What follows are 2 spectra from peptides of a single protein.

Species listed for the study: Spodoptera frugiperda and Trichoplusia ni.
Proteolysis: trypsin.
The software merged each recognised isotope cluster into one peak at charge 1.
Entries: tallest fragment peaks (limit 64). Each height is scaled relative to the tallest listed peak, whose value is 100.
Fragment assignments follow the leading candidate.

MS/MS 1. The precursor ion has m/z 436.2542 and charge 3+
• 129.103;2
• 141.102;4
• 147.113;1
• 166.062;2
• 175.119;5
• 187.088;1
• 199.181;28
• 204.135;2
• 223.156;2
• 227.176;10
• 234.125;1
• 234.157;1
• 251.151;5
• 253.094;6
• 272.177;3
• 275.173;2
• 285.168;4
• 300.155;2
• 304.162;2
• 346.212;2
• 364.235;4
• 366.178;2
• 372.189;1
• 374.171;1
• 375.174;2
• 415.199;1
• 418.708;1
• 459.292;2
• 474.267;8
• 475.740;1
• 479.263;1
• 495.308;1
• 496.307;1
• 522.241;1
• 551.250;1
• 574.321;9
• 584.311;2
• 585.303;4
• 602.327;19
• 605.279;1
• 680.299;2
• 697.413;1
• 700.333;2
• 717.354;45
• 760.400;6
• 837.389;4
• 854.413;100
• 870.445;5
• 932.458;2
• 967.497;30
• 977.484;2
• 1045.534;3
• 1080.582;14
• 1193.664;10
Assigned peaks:
y1 +R 175.119
y2 +E 304.162
y4 +GL 474.267
y5 +Q 602.327
y6 +D 717.354
y7 +H 854.413
y8 +L 967.497
y9 +L 1080.582
y10 +L 1193.664
b2 +LL 227.176
y5-18 584.311
y5-17 585.303
y6-17 700.333
y7-17 837.389
y7-18^2 418.708
y8-17^2 475.740
a2 199.181
int(LH-28) 223.156
int(LH) 251.151
int(HD) 253.094
int(GLE) 300.155
int(LLH) 364.235
int(LHD) 366.178
int(LLHD) 479.263
Peptide candidates:
1. LLLLHDQGLER, 99%

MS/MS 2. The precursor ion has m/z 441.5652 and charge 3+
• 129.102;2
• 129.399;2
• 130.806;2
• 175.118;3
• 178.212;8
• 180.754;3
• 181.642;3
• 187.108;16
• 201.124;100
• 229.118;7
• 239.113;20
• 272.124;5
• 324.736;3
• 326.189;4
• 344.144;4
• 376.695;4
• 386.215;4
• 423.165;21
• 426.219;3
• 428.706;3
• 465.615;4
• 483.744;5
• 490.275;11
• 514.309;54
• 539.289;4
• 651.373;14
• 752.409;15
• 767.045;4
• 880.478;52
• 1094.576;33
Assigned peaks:
y4 514.309
y5 +H 651.373
y5^2 326.189
y6 +T 752.409
y8 +GA 880.478
y9^2 +V 490.275
y10 +D 1094.576
b2 +DI 229.118
b3 +D 344.144
y1-18 129.102
a2 201.124
int(TH) 239.113
int(DVG) 272.124
Peptide candidates:
1. DIDVGATHPNRK, 99%

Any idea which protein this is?
Glycerophosphodiester phosphodiesterase 1 isoform X1 (LOC113492359, A0A7E5VBH1, Trichoplusia ni).

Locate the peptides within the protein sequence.
LLLLHDQGLER (143-153), DIDVGATHPNRK (172-183).

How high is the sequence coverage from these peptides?
23 of 405 amino acid residues (6%).